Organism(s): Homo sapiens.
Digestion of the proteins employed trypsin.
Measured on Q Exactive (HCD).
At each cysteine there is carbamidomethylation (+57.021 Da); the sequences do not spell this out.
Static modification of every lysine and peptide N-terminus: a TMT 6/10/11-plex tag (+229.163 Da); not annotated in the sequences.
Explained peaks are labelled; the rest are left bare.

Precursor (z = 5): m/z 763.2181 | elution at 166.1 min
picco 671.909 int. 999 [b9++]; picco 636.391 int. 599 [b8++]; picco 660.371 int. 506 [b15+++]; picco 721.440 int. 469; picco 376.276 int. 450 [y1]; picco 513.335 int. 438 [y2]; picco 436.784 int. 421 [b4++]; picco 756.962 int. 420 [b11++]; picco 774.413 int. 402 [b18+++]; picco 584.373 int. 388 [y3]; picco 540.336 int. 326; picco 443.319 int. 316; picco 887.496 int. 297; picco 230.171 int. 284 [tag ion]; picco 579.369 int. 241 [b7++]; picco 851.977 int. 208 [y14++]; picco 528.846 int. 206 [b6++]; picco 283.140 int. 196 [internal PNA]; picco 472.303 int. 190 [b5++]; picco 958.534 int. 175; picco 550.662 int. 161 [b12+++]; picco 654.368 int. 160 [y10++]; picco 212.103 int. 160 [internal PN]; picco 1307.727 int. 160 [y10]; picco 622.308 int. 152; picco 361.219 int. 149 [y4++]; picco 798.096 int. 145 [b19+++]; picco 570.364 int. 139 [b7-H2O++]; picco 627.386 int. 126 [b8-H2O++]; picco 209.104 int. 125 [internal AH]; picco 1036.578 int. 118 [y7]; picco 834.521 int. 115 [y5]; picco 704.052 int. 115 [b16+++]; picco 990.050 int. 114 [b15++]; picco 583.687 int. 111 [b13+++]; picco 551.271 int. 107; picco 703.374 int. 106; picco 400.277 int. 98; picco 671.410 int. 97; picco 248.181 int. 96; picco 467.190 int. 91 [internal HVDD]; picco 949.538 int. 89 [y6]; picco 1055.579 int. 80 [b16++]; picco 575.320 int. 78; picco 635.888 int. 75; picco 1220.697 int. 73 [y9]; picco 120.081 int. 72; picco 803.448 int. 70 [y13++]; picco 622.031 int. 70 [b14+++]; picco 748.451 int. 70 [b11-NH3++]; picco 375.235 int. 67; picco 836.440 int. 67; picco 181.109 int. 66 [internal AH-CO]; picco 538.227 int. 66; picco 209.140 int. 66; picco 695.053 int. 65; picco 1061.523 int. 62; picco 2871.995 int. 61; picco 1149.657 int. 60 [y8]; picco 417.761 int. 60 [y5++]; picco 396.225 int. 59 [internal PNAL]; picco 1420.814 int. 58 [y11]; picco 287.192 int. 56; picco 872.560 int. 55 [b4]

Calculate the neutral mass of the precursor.
Take the m/z, subtract 1.00728, multiply what remains by 5, and you get 3811.054 Da.

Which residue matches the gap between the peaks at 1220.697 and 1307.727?
The observed gap, 87.030, agrees with the residue mass of serine (S), 87.032.

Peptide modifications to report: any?
No.

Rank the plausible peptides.
1) KVADALTNAVAHVDDMPNALSALSDLHAHK [0.99]

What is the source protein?
Hemoglobin subunit alpha (HBA1, P69905), residues 62 to 91.

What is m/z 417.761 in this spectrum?
m/z 417.761 is labelled y5++, which refers to the last 5 residues (LHAHK), charge 2+.

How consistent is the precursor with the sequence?
The mass error is -3.1 ppm, as the calculated m/z is 763.2205.